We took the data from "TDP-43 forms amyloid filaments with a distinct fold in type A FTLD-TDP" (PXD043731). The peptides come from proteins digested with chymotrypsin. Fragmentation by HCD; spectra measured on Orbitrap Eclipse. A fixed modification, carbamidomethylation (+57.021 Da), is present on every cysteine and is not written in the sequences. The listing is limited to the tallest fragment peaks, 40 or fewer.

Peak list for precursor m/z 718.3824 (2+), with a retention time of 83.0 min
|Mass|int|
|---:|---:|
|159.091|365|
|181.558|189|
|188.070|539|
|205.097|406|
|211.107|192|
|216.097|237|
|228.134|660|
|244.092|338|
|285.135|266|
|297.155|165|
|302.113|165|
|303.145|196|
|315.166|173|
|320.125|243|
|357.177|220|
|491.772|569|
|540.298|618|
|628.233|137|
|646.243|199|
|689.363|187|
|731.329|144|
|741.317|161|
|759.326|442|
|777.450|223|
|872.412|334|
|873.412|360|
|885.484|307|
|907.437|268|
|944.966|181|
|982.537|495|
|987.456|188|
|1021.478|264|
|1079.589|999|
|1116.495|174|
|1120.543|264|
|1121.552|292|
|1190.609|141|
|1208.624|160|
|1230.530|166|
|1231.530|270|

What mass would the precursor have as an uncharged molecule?
Multiplying (m/z − 1.00728) by 2 gives a neutral mass of 1434.750 Da.

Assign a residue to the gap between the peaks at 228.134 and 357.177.
The peaks are 129.043 apart, matching glutamate (E) with residue mass 129.043.

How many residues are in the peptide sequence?
It contains 13 residues.

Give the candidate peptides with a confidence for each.
VQEPPPVSTVVHF
Confidence: 0.99

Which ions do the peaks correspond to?
y10	1079.589
b2	228.134
y10^2+	540.298
y9^2+	491.772
y9	982.537
y8	885.484
y2-H2O	285.135
b3	357.177
y2	303.145
b2-NH3	211.107
y6	689.363
y11	1208.624

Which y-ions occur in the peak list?
y2, y6, y8, y9, y10 and y11.